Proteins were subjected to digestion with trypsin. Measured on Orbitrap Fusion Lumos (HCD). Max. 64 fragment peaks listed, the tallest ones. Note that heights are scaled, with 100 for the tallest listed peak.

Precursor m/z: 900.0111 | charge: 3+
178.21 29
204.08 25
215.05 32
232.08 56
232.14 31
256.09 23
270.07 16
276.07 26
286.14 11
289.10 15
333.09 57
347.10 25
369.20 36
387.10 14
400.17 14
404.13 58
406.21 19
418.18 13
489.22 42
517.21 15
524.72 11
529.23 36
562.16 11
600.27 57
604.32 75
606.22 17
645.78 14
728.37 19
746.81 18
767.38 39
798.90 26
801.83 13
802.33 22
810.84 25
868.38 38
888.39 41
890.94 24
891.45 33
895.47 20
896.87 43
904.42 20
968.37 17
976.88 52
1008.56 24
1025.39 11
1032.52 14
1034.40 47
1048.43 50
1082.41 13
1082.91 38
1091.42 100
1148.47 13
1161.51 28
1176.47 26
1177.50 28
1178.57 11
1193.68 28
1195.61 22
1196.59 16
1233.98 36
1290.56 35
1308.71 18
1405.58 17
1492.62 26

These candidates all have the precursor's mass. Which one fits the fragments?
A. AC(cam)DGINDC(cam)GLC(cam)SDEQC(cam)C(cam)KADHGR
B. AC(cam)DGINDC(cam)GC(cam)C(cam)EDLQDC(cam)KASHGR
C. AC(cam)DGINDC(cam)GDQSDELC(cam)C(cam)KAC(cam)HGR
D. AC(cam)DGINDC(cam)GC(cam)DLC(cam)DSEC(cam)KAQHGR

Which one? C, AC(cam)DGINDC(cam)GDQSDELC(cam)C(cam)KAC(cam)HGR. In terms of matched b and y ions, the counts are 12 for A, 12 for B, 25 for C and 12 for D.

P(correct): 99%
Fragment matches:
232.14	y2
369.20	y3
529.23	y4
600.27	y5
728.37	y6
888.39	y7
1048.43	y8
524.72	y8++
1161.51	y9
1290.56	y10
645.78	y10++
1405.58	y11
1492.62	y12
746.81	y12++
810.84	y13++
896.87	y15++
976.88	y16++
1034.40	y17++
1091.42	y18++
1176.47	y20++
1233.98	y21++
232.08	b2
347.10	b3
404.13	b4
517.21	b5
801.83	y13-H2O++
802.33	y13-NH3++
968.37	y16-NH3++
1025.39	y17-H2O++
1082.41	y18-H2O++
1082.91	y18-NH3++
204.08	a2
489.22	a5
276.07	internal-C(cam)D
286.14	internal-DGI
333.09	internal-C(cam)DG
Apparently also in the isolation window: TTC(cam)QDGKLKYPTC(cam)VK (2+, m/z 899.95): y3 406.21, y5 604.32, b5 606.22, y6 767.38, y7 895.47, b8 904.42, y8 1008.56, b9 1032.52, y10 1193.68